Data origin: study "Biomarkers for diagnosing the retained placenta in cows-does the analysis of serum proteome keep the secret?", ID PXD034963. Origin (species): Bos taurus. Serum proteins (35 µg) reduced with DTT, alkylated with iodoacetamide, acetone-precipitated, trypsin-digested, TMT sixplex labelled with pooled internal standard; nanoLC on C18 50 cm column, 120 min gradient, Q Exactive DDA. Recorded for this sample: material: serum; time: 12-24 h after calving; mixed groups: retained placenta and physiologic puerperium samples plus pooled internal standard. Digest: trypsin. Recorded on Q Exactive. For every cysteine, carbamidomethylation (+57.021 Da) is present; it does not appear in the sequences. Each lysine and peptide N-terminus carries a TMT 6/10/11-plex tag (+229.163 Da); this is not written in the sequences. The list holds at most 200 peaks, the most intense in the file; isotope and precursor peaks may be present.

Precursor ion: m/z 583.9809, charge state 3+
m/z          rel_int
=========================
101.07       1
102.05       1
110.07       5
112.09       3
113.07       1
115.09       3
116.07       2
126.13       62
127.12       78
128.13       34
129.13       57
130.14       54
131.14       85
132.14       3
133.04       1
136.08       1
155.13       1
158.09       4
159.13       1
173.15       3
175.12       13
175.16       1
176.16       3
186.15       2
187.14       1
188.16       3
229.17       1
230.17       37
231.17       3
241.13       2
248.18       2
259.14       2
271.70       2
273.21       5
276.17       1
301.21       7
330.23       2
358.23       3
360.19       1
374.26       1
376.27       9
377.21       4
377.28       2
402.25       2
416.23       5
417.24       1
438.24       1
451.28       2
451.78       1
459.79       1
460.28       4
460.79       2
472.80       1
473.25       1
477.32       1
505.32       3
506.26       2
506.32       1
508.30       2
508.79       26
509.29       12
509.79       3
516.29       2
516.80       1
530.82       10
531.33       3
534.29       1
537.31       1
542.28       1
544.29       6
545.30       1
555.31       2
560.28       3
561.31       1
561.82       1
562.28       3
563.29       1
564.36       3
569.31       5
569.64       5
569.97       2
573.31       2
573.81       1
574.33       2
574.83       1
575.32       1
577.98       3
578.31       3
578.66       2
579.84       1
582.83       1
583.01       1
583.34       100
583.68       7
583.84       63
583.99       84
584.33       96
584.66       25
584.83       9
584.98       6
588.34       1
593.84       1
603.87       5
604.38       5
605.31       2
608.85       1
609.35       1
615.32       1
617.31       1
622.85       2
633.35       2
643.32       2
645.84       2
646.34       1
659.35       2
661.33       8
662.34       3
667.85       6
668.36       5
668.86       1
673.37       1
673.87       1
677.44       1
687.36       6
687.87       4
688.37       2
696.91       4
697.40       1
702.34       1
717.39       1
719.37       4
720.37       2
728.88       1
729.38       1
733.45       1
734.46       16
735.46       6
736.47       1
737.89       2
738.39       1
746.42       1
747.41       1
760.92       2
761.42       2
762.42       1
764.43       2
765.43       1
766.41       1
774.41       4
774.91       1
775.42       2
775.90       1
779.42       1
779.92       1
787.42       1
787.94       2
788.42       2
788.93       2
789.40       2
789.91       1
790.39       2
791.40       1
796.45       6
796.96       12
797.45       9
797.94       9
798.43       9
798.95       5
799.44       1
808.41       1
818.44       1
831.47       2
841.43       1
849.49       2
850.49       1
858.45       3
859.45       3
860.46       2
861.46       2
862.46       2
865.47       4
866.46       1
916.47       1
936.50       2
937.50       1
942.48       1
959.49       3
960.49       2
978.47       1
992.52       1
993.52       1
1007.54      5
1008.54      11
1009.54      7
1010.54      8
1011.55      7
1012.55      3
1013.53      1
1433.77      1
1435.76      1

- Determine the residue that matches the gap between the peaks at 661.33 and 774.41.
  Spacing 113.08 -> leucine or isoleucine (L/I), residue mass 113.08.

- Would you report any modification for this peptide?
  No, nothing to report.

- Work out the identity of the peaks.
  102.05  E immonium
112.09  R-17 immonium
126.13  reporter ion
127.12  reporter ion
128.13  reporter ion
129.13  reporter ion
130.14  reporter ion
131.14  reporter ion
132.14  reporter ion iso1
158.09  y1-17
175.12  y1
230.17  tag ion
231.17  tag ion iso1
259.14  y2-17
273.21  a1
276.17  y2
301.21  b1
360.19  y6^2
377.21  y3
416.23  b2
417.24  b2 iso1
438.24  y7^2
473.25  b3
506.26  y4
516.29  b8^2
542.28  b4-18
560.28  b4
573.31  b9^2
577.98  prec-18^3
578.31  prec-18^3 iso1
622.85  b10^2
643.32  b5-18
659.35  y12-17^2
661.33  b5
662.34  b5 iso1
667.85  y12^2
668.36  y12^2 iso1
668.86  y12^2 iso2
687.36  b11^2
687.87  b11^2 iso1
688.37  b11^2 iso2
702.34  y6-17
719.37  y6
720.37  y6 iso1
728.88  b12-18^2
729.38  b12-18^2 iso1
737.89  b12^2
738.39  b12^2 iso1
746.42  a6
774.41  b6
775.42  b6 iso1
788.42  b13^2
858.45  y7-17
859.45  y7-17 iso1
959.49  y8-17
960.49  y8-17 iso1

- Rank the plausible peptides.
  1. ADGSTITRNVETTR - 0.99

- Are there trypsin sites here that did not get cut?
  missed=1; after R8.

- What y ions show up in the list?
  y1, y2, y3, y4, y6, y7 and y12.

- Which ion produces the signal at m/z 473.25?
  At m/z 473.25: b3, corresponding to the first 3 residues (ADG), charge 1+.